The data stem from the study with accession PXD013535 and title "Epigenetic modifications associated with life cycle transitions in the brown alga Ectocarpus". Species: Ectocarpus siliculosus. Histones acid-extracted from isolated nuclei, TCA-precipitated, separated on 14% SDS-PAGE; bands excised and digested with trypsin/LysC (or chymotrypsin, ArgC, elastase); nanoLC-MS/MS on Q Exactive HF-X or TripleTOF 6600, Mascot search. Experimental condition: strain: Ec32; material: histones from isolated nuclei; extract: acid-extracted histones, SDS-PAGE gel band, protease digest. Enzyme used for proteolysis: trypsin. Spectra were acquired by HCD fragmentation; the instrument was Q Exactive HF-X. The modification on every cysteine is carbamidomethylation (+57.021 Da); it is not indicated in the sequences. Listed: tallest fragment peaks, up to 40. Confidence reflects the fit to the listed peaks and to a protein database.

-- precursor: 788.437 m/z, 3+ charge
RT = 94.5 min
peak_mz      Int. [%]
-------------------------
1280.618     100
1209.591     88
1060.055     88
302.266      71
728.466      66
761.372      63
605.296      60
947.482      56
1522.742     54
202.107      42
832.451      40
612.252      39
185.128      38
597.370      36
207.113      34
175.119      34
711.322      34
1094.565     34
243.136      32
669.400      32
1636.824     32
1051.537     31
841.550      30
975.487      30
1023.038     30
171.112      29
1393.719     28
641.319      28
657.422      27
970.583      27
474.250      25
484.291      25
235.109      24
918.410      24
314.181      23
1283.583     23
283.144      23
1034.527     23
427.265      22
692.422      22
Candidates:
  AYVRLTQDFDALEIANKIGII (confident)
Mods: none
Molecular formula: C108H175N27O32
Monoisotopic mass: 2362.2896 Da
Backbone bonds with an ion: 11 of 20
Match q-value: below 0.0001
Species: Ectocarpus siliculosus
Measured neutral mass: 2362.289 Da
Ions assigned:
b11	1280.618
b10	1209.591
b19++	1060.055
y7	728.466
b10++	605.296
b8	947.482
b13	1522.742
b7	832.451
int AL	185.128
a2	207.113
b9	1094.565
b19-NH3++	1051.537
y8	841.550
b18-NH3++	1023.038
int IG	171.112
b12	1393.719
y6	657.422
y9	970.583
b8++	474.250
b2	235.109
int ANK	314.181
int IANK	427.265